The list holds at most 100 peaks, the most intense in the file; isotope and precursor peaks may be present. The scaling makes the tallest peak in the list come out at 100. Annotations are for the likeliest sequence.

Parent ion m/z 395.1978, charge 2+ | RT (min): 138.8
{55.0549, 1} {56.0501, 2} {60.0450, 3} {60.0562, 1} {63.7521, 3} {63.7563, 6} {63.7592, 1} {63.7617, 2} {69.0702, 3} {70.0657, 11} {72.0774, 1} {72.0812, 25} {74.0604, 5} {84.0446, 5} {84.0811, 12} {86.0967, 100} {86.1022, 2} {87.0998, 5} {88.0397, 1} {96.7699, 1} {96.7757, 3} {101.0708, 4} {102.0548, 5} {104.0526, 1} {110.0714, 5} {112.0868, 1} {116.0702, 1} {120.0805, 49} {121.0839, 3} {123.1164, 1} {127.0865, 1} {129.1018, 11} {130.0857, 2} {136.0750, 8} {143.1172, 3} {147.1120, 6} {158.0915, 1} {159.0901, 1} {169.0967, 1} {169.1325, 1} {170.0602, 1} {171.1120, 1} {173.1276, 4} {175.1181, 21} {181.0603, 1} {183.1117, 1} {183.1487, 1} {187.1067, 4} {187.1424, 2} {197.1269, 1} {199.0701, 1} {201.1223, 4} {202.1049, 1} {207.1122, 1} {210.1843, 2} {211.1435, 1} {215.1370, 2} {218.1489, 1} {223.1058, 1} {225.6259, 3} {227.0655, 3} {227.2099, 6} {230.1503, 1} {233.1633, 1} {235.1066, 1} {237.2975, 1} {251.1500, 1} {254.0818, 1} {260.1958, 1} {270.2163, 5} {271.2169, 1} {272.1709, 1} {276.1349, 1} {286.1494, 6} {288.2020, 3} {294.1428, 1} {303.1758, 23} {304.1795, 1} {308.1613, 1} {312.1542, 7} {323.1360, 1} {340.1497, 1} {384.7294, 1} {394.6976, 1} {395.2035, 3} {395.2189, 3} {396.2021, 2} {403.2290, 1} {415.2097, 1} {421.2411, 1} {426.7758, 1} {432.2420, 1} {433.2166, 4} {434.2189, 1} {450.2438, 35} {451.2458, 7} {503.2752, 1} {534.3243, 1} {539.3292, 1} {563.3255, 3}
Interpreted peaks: imm(T) (74.0604), a1 (84.0446), imm(K-NH3) (84.0811), imm(L/I) (86.0967), imm(L/I) iso1 (87.0998), imm(D) (88.0397), imm(Q) (101.0708), imm(M) (104.0526), y1-H2O (129.1018), y1-NH3 (130.0857), y1 (147.1120), a2 (199.0701), y2-NH3 (201.1223), y2 (218.1489), y4^2 (225.6259), b2 (227.0655), a3 (312.1542), b3 (340.1497), y4-NH3 (433.2166), y4-NH3 iso1 (434.2189), y4 (450.2438), y4 iso1 (451.2458), y5 (563.3255)
First choice: [-17.0265]-QDLMTAK - possible, 60%

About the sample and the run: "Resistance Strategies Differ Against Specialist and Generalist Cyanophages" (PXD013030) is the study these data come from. Conditions of this sample: organism: Synechococcus; treatment: cyanophage infection. The proteins had been digested by trypsin. MS2 spectra: HCD, acquired on Q Exactive.